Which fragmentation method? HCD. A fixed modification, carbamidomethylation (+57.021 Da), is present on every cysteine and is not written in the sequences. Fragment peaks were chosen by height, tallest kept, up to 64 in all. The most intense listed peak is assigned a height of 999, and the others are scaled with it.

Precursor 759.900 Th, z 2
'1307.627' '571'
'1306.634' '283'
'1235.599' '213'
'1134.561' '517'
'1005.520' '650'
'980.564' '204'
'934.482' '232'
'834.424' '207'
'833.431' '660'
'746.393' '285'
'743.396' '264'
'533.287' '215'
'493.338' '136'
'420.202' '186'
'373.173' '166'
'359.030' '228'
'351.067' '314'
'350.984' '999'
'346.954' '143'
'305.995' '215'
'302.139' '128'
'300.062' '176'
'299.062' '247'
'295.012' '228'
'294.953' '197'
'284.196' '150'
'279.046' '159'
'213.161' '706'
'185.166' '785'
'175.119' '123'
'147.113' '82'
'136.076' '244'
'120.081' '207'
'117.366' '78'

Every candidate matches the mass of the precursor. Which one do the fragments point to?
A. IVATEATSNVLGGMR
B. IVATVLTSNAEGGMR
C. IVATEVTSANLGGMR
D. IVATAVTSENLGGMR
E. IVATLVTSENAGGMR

Best fit: A

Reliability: 0.90
Fragment matches:
mz,ion
175.119,y_1
420.202,y_4
533.287,y_5
746.393,y_7
833.431,y_8
934.482,y_9
1005.520,y_10
1134.561,y_11
1235.599,y_12
1306.634,y_13
213.161,b_2
284.196,b_3
185.166,a_2
373.173,int(ATEA)